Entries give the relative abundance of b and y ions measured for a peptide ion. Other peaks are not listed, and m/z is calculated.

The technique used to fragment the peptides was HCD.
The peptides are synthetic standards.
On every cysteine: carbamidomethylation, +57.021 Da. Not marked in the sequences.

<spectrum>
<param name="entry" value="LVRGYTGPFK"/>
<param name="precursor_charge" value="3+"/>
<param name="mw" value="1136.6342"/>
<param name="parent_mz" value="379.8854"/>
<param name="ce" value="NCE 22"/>
<mz_values>147.113 196.121 213.160 224.631 275.155 294.181 295.176 345.700 374.211 391.234 426.282 448.255 463.248 512.782 549.303 589.346 690.393 747.415</mz_values>
<intensity_values>7 7 3 7 9 5 2 4 29 20 2 39 41 100 17 16 3 6</intensity_values>
<ion>"y1" "y3 2+" "b2" "y4 2+" "y5 2+" "y2" "b5 2+" "b6 2+" "b7 2+" "y3" "b4" "y4" "y8 2+" "y9 2+" "y5" "b5" "b6" "b7"</ion>
</spectrum>

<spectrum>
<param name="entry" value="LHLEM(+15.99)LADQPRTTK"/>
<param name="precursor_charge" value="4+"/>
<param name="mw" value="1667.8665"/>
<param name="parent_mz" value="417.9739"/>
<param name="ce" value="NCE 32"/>
<mz_values>147.113 247.142 248.160 251.150 301.685 320.660 349.208 364.234 365.714 423.227 458.746 493.277 505.309 515.288 602.362 640.312 730.421 753.396 845.448 916.485 1029.569</mz_values>
<intensity_values>17 4 4 71 9 18 3 37 18 36 72 65 4 22 100 39 19 7 21 9 1</intensity_values>
<ion>"y1" "b4 2+" "y2" "b2" "y5 2+" "b5 2+" "y3" "b3" "y6 2+" "y7 2+" "y8 2+" "b4" "y4" "y9 2+" "y5" "b5" "y6" "b6" "y7" "y8" "y9"</ion>
</spectrum>

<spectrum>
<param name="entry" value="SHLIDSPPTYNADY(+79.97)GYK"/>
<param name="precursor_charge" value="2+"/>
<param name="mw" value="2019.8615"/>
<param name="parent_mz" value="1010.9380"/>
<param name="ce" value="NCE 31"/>
<mz_values>147.113 225.098 310.176 338.182 367.198 451.266 566.293 610.227 653.325 684.779 725.254 750.378 796.291 910.334 948.479 1073.398 1174.445 1271.498 1368.551 1455.583 1570.610 1683.694 1796.778</mz_values>
<intensity_values>2 92 3 100 6 17 26 15 24 9 8 2 9 13 2 7 6 22 54 17 15 7 2</intensity_values>
<ion>"y1" "b2" "y2" "b3" "y3" "b4" "b5" "y4" "b6" "y11 2+" "y5" "b7" "y6" "y7" "b9" "y8" "y9" "y10" "y11" "y12" "y13" "y14" "y15"</ion>
</spectrum>

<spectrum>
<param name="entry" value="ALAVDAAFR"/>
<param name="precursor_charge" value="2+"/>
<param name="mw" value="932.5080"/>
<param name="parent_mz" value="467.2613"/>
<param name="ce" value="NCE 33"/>
<mz_values>175.119 185.128 256.166 322.187 393.224 464.262 579.289 678.357 749.394 862.478</mz_values>
<intensity_values>10 67 29 3 6 45 64 41 100 1</intensity_values>
<ion>"y1" "b2" "b3" "y2" "y3" "y4" "y5" "y6" "y7" "y8"</ion>
</spectrum>

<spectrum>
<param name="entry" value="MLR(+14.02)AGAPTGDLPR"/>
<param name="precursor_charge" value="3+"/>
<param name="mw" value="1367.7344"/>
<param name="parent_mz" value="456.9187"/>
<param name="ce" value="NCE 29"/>
<mz_values>175.119 272.172 307.676 356.202 378.206 385.256 406.726 415.249 500.283 543.307 557.304 562.812 614.344 619.354 658.352 755.405 812.445</mz_values>
<intensity_values>5 13 3 8 19 25 2 2 13 8 50 2 100 2 37 7 2</intensity_values>
<ion>"y1" "y2" "b6 2+" "b7 2+" "y7 2+" "y3" "b8 2+" "b3" "y4" "b5" "y5" "y11 2+" "b6" "y12 2+" "y6" "y7" "b8"</ion>
</spectrum>